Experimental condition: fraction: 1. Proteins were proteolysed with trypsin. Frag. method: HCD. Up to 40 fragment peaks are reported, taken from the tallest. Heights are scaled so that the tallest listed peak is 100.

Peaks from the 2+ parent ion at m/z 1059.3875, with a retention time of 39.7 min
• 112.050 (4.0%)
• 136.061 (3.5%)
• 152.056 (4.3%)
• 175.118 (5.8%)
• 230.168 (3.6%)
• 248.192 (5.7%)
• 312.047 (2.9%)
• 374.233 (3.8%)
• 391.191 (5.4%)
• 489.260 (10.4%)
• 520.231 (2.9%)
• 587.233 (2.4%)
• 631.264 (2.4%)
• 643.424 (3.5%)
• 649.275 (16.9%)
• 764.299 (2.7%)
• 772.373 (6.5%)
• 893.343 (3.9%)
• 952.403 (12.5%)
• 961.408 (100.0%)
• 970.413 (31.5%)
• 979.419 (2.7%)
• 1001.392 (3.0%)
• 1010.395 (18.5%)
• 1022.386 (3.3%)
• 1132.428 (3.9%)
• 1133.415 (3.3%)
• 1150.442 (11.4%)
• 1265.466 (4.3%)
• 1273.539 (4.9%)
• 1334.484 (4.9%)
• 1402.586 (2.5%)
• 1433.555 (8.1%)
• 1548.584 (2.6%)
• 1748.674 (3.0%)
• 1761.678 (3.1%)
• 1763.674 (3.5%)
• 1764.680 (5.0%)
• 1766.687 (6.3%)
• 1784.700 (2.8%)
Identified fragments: 175.118: y1; 391.191: y3; 520.231: y4; 649.275: y5; 764.299: y6; 893.343: y7; 1022.386: y8; 1150.442: y9; 1265.466: y10; 587.233: b2; 631.264: y5-18; 1132.428: y9-18; 1133.415: y9-17; 1334.484: y11-98; 1433.555: y12-98; 1548.584: y13-98; 489.260: b2-98; 1010.395: precursor-98(2+)
Sequence: [+304.2071]-S[+79.9663]DVS[+79.9663]DQEEDEESER
Certainty: 99%
PTMs: a TMTpro tag on the N-terminus, phosphorylation on S1 and phosphorylation on S4; Elemental formula: C70[13C]7H123N19[15N]2O44P2; Bonds covered: 10 of 13; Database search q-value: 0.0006; Precursor neutral mass: 2116.760 Da